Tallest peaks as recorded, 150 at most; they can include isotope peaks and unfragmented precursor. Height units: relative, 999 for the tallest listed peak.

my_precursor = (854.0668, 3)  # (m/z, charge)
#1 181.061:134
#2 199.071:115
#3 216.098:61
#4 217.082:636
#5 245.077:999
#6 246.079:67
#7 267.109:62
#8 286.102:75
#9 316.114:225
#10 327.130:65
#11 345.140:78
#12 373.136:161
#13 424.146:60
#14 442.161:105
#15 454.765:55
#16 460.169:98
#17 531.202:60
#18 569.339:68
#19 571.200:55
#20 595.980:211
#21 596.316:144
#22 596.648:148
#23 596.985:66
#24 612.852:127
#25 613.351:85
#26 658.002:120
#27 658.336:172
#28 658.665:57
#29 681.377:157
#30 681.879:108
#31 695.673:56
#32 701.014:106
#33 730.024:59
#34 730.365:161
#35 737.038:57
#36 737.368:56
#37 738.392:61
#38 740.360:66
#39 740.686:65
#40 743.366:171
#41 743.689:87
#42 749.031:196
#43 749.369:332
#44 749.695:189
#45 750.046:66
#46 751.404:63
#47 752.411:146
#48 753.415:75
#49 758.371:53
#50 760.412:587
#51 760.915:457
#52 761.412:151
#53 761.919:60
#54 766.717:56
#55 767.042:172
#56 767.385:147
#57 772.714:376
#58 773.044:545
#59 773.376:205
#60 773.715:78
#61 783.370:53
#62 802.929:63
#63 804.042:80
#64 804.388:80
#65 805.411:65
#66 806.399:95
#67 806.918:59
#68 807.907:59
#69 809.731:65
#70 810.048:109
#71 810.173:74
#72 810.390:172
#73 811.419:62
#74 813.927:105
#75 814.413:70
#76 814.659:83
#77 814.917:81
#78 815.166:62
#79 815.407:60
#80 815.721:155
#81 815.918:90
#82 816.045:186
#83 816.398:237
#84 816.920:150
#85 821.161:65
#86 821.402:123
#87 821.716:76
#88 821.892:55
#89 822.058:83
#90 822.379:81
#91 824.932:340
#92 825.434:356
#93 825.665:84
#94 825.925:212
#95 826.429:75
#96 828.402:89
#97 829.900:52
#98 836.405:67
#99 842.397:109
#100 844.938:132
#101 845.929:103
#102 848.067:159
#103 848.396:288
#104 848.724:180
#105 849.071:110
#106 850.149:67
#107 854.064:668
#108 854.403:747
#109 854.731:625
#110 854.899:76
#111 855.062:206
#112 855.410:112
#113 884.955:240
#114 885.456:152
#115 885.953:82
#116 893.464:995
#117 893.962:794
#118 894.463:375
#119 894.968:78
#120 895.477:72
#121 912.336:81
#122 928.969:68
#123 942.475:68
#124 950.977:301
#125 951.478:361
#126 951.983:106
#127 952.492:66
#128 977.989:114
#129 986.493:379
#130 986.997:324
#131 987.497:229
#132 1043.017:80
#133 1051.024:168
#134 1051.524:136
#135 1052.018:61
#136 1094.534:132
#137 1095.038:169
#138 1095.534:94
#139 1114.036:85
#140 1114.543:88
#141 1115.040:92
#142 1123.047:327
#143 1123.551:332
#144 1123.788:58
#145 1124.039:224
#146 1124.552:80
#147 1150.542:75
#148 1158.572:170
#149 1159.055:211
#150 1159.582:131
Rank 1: DEAGSEADHEGTHSTKRGHAKSRP
Match probability: 99%
Other contenders: none close
Monoisotopic mass: 2559.1811 Da; Precursor mass error: -1.0 ppm; Explained intensity: 68%; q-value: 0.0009; Protein: Fibrinogen alpha chain (FGA, P02671); Measured neutral mass: 2559.179 Da; Order not shown by the fragments: G11-T12, T15-K16, G18-P24
Assigned peaks:
216.098  internal AGS
217.082  a2
245.077  b2
246.079  b2 13C
267.109  internal HE
316.114  b3
345.140  a4
373.136  b4
442.161  b5-H2O
454.765  y8++
460.169  b5
569.339  y10++
571.200  b6-H2O
612.852  y11++
613.351  y11++ 13C
681.377  y12++
681.879  y12++ 13C
749.031  y21+++
749.369  y21+++ 13C
751.404  y14-H2O++
752.411  y7
753.415  y7 13C
760.412  y14++
760.915  y14++ 13C
761.412  y14++ 13C2
761.919  y14++ 13C3
772.714  y22+++
773.044  y22+++ 13C
773.376  y22+++ 13C2
773.715  y22+++ 13C3
815.721  y23+++
815.918  y15-H2O++
824.932  y15++
825.434  y15++ 13C
848.067  precursor-H2O+++
848.396  precursor-NH3+++
848.724  precursor-NH3+++ 13C
854.064  precursor+++
854.403  precursor+++ 13C
854.731  precursor+++ 13C2
855.062  precursor+++ 13C3
884.955  y16-NH3++
885.456  y16-NH3++ 13C
885.953  y16-NH3++ 13C2
893.464  y16++
893.962  y16++ 13C
894.463  y16++ 13C2
894.968  y16++ 13C3
912.336  b9
942.475  y17-NH3++
950.977  y17++
951.478  y17++ 13C
951.983  y17++ 13C2
952.492  y17++ 13C3
977.989  y18-NH3++
986.493  y18++
986.997  y18++ 13C
987.497  y18++ 13C2
1051.024  y19++
1051.524  y19++ 13C
1052.018  y19++ 13C2
1094.534  y20++
1095.038  y20++ 13C
1095.534  y20++ 13C2
1114.036  y21-H2O++
1114.543  y21-H2O++ 13C
1115.040  y21-H2O++ 13C2
1123.047  y21++
1123.551  y21++ 13C
1158.572  y22++

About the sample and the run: The sample was prepared from Homo sapiens. The sample: material: urine; method: CE-MS/MS, Orbitrap Velos, positive mode, HCD. Data were acquired on peptides that had not been treated with a protease.